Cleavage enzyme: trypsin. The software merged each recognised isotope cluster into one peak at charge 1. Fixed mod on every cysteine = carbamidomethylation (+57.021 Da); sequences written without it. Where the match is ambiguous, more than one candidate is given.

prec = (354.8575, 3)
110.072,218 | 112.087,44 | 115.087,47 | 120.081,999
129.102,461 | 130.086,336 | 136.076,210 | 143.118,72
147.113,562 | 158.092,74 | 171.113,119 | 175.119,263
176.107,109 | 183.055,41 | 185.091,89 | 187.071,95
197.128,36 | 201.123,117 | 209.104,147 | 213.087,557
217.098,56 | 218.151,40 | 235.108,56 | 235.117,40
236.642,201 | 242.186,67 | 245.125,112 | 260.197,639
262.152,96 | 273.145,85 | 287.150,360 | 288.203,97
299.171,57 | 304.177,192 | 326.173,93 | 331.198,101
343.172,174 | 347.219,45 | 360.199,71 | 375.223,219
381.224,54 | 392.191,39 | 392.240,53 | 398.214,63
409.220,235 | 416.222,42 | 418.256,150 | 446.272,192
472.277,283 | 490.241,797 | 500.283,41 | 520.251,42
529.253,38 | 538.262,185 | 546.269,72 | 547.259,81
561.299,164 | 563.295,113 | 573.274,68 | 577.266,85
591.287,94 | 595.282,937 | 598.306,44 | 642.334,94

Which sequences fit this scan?
* FRADTPDIK [secure, 99%]

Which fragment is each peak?
112.087 (immonium R-NH3), 120.081 (immonium F), 129.102 (y1-H2O), 130.086 (y1-NH3), 147.113 (y1), 185.091 (int. PD-CO), 187.071 (int. AD), 213.087 (int. PD), 236.642 (y4 2+), 242.186 (y2-H2O), 260.197 (y2), 287.150 (b2-NH3), 304.177 (b2), 326.173 (int. PDI), 343.172 (int. RAD), 347.219 (a3), 375.223 (y3), 472.277 (y4), 490.241 (b4), 563.295 (a5), 573.274 (b5-H2O), 591.287 (b5)

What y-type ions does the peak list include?
y1, y2, y3 and y4.

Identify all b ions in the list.
b2, b4 and b5.

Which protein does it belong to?
Cytochrome c oxidase subunit 4 (LOC118277424, A0A2H1W2G2, Spodoptera frugiperda), residues 62 to 70.

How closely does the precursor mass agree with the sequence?
The computed m/z is 354.8575; the error is therefore +0.1 ppm.